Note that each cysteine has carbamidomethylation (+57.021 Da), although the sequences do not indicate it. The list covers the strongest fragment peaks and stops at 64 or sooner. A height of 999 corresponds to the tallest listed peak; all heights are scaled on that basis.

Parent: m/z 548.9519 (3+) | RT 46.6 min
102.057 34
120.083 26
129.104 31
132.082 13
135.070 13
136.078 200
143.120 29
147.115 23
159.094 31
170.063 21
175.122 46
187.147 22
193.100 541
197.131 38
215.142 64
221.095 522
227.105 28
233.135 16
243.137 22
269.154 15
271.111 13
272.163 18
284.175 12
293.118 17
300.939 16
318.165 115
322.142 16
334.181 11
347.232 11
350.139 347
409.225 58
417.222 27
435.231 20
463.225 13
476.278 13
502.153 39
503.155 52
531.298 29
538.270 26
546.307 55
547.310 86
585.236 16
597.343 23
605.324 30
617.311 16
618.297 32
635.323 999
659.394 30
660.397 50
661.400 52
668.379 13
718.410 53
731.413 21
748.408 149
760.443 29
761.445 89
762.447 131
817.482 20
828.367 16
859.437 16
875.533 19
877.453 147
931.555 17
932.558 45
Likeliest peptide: WGKDDPEVLEESLK (prob. 90%)
Mods: none
Chemical formula: C73H113N17O26
Calculated monoisotopic mass: 1643.8043 Da
Precursor error: +18.0 ppm
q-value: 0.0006
Neutral mass: 1643.834 Da
Residues the ladder does not order: W1-E7, S12-L13
Marked peaks:
102.057 34 Imm-E
120.083 26 n/a
129.104 31 y_1-H2O
132.082 13 n/a
135.070 13 n/a
136.078 200 n/a
143.120 29 n/a
147.115 23 y_1
159.094 31 Imm-W
170.063 21 n/a
175.122 46 n/a
187.147 22 n/a
193.100 541 n/a
197.131 38 n/a
215.142 64 n/a
221.095 522 n/a
227.105 28 n/a
233.135 16 n/a
243.137 22 n/a
269.154 15 n/a
271.111 13 n/a
272.163 18 n/a
284.175 12 n/a
293.118 17 b_5-NH3++
300.939 16 n/a
318.165 115 n/a
322.142 16 n/a
334.181 11 n/a
347.232 11 y_3
350.139 347 n/a
409.225 58 n/a
417.222 27 n/a
435.231 20 n/a
463.225 13 n/a
476.278 13 y_4
502.153 39 n/a
503.155 52 n/a
531.298 29 n/a
538.270 26 n/a
546.307 55 n/a
547.310 86 n/a
585.236 16 b_5-NH3
597.343 23 n/a
605.324 30 y_5
617.311 16 n/a
618.297 32 n/a
635.323 999 n/a
659.394 30 n/a
660.397 50 n/a
661.400 52 n/a
668.379 13 n/a
718.410 53 y_6
731.413 21 n/a
748.408 149 n/a
760.443 29 n/a
761.445 89 n/a
762.447 131 n/a
817.482 20 y_7
828.367 16 b_7
859.437 16 n/a
875.533 19 n/a
877.453 147 n/a
931.555 17 n/a
932.558 45 n/a

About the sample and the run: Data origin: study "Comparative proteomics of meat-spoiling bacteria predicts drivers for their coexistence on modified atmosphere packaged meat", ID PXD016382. The sample: material: bacterial cells; medium: meat simulation medium; time: exponential growth phase. Protein digestion was performed with trypsin. Instrument used: Q Exactive HF-X. Fragmentation used: HCD.